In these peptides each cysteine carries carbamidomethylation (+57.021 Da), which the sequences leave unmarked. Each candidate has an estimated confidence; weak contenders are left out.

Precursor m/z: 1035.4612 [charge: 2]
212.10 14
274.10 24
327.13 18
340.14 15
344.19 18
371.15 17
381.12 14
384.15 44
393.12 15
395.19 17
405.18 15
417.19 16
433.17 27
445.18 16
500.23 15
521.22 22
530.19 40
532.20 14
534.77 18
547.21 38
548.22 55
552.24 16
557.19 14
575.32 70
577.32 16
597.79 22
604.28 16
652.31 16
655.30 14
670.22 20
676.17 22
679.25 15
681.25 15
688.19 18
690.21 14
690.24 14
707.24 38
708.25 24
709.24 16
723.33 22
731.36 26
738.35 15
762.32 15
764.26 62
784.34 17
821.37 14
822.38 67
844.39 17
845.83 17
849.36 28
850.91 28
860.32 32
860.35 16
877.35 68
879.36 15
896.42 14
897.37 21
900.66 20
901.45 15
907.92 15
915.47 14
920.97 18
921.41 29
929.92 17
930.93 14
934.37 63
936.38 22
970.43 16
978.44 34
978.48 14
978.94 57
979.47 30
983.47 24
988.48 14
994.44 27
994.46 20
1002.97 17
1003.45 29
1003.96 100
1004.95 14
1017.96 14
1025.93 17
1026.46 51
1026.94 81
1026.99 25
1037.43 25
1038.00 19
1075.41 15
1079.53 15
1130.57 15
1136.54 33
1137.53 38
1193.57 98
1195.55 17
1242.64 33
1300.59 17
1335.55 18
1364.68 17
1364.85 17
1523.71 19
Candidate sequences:
1. NPDGYCGLGGTGVSCPM(ox)AIK - almost certain
Molecular formula: C85H136N24O30S3 | Mass error: +3.0 ppm | Bond coverage: 14 of 19 | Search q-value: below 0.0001 | Protein match: Mitochondrial peptide methionine sulfoxide reductase (Msra, Q9D6Y7) | Organism: Mus musculus
Assigned peaks:
ion	m/z
y12	1193.57
precursor-NH3++	1026.94
y5	575.32
b8	877.35
y7	822.38
b9	934.37
b7	764.26
y19++ M+1	978.94
precursor-H2O++	1026.46
b4	384.15
b5-NH3	530.19
b5	547.21
b6	707.24
y19++	978.44
y11	1136.54
b8-NH3	860.32
y18-NH3++	921.41
precursor-CH4SO++	1003.45
a8	849.36
y15	1523.71
b3	327.13
b14	1335.55
y18++	929.92
y10	1079.53
b11-NH3	1075.41
a6	679.25
y9	978.48
b6-NH3	690.21

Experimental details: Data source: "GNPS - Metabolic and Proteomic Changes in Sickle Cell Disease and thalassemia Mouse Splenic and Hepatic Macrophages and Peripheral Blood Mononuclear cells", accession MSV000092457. Source species: Mus musculus. The study asks how macrophage metabolism and proteome are reprogrammed in two mouse models of beta-globin disorders: Berkeley sickle cell mice (Berk-ss) and beta-thalassemia mice (Hbbth3/+). Both are compared with background C57BL6/J mice. Spleen macrophages, liver macrophages and peripheral blood mononuclear cells were profiled by metabolomics and proteomics. The sample: material: spleen macrophages; health: beta-thalassemia; genotype: Hbbth3/+ (heterozygous beta1/beta2 globin deletion). The peptides come from proteins digested with trypsin. MS used: timsTOF Pro 2.